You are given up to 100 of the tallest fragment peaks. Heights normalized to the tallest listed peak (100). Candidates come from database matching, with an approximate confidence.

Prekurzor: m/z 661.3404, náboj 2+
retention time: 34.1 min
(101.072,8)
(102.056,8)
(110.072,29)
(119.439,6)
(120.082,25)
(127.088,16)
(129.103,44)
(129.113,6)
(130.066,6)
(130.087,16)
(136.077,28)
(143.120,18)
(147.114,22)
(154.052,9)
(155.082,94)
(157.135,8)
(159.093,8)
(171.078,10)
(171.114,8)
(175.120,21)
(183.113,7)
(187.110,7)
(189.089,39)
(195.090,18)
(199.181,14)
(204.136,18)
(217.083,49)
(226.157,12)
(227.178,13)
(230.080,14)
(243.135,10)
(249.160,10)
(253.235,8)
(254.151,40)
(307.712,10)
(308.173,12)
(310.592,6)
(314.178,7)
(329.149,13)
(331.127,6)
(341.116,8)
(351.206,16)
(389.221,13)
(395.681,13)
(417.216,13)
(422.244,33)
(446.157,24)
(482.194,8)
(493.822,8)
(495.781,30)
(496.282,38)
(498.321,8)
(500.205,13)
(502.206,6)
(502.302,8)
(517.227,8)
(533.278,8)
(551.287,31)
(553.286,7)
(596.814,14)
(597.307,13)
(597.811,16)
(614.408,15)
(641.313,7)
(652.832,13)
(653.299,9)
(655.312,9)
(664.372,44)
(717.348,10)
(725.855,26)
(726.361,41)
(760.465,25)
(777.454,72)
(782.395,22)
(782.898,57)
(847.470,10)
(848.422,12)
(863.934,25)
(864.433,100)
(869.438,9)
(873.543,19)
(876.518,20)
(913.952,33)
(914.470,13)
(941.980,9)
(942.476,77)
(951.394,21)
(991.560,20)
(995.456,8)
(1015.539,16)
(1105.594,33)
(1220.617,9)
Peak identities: y1 (147.11) | y2 (204.14) | y3 (351.21) | y4 (422.24) | y5 (551.29) | y6 (664.37) | y7 (777.45) | y8 (876.52) | y9 (991.56) | y9^2 (496.28) | y10 (1105.59) | b2 (217.08) | b3 (331.13) | b4 (446.16) | y1-H2O (129.10) | y1-NH3 (130.09) | y2-NH3 (187.11) | y5-H2O (533.28) | a2 (189.09) | parent-NH3^2 (652.83) | internal NDV (329.15) | immonium E (102.06) | immonium F (120.08)
Proposed sequence: SENDVLLEAFGK
Probability: 0.99
Other contenders: none
Calculated mass: 1320.6561 Da; Backbone bonds with an ion: 10 of 11; Neutral mass: 1320.666 Da; Order not shown by the fragments: S1-E2

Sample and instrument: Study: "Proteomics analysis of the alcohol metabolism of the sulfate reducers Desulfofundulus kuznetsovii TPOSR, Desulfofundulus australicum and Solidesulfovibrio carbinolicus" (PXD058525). Conditions of this sample: material: cells; genotype: wild type; treatment: electron donor: ethanol; dose: 20 mM; medium: sulfate basal medium with cobalt and vitamin B12; time: mid-exponential phase. The peptides result from digestion with trypsin. Instrument used: Orbitrap Exploris 480. Fragmentation used: HCD.